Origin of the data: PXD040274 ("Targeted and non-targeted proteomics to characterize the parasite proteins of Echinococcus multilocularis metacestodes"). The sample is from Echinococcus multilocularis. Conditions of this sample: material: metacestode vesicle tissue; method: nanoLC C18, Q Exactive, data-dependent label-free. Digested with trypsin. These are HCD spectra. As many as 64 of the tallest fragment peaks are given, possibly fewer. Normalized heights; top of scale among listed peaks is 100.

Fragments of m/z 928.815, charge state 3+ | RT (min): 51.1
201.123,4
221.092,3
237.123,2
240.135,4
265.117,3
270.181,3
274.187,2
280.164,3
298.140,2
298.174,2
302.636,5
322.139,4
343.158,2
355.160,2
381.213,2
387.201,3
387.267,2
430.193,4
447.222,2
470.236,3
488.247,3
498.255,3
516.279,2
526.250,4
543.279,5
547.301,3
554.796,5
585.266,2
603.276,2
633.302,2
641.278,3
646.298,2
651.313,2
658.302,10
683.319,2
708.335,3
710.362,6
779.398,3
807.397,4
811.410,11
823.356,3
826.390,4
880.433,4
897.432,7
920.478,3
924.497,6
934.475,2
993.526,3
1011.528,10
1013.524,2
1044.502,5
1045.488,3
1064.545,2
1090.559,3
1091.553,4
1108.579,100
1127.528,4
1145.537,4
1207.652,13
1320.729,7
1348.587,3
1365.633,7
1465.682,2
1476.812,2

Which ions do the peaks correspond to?
y2 = 274.19, y3 = 387.27, y4 = 547.30, y5 = 710.36, y6 = 811.41, y7 = 924.50, y8 = 1011.53, y9 = 1108.58, y9++ = 554.80, y10 = 1207.65, y11 = 1320.73, y13 = 1476.81, b2 = 201.12, b4 = 430.19, b5 = 543.28, b6 = 658.30, b8 = 826.39, b9 = 897.43, b10 = 1044.50, b11 = 1145.54, b13 = 1365.63, y8-H2O = 993.53, y9-H2O = 1090.56, y9-NH3 = 1091.55, b3-H2O = 298.14, b5-NH3 = 526.25, b6-NH3 = 641.28, b11-H2O = 1127.53, b13-NH3 = 1348.59, internal-YG = 221.09, internal-TY-CO = 237.12, internal-PAA = 240.14, internal-TY = 265.12, internal-GVL = 270.18, internal-PSL-H2O = 280.16, internal-PSL = 298.17, internal-TYG = 322.14, internal-DNL = 343.16, internal-DPAA = 355.16, internal-PAAF = 387.20, internal-PAAFT = 488.25, internal-PAAFTY = 651.31

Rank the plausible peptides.
LSDNLDPAAFTYGVLVPSLTYC(+57.02)LVR (confidence 99%)

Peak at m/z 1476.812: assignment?
Peak at m/z 1476.812, assigned y13: the last 13 residues (GVLVPSLTYCLVR), charge 1+.